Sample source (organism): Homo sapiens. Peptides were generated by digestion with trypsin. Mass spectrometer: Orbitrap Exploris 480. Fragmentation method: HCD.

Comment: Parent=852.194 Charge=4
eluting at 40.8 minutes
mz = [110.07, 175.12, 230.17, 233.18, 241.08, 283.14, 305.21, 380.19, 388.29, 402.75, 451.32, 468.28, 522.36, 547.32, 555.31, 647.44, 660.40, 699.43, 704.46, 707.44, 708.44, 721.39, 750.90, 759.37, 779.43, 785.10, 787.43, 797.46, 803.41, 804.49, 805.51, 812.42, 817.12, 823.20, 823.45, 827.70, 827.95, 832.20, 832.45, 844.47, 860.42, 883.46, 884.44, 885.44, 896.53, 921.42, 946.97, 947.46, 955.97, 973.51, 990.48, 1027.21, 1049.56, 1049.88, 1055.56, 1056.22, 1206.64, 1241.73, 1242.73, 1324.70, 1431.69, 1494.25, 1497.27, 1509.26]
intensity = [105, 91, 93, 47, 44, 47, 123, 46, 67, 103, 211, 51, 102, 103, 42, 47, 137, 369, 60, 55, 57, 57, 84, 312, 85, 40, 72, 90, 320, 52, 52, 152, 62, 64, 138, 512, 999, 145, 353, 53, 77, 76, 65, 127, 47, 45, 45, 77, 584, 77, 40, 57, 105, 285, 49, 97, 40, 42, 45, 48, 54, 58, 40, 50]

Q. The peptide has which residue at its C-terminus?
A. Arginine (R).

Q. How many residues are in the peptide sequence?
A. 25 residues.

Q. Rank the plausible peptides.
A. [TMTpro]-NQIHVK[TMTpro]S[Phospho]PPREGSQGELTPANSQSR (secure)

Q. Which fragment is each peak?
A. y1 at 175.12 | y7 at 759.37 | y7 2+ at 380.19 | y8 at 860.42 | y9 at 973.51 | y14 at 1431.69 | y18 2+ at 955.97 | y24 2+ at 1494.25 | b2 at 547.32 | b3 at 660.40 | b4 at 797.46 | b5 at 896.53 | y18-H2O 2+ at 946.97 | y18-NH3 2+ at 947.46 | y19-H3PO4 2+ at 990.48 | y20-H3PO4 2+ at 1206.64 | y22-H3PO4 2+ at 1324.70 | b7-H3PO4 2+ at 699.43 | p-H3PO4 4+ at 827.70 | internal PAN at 283.14 | imm H at 110.07 | cleaved tag at 305.21 | p-H3PO4 4+ isotope at 827.95

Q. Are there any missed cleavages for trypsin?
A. missed=2; after K6 and R10.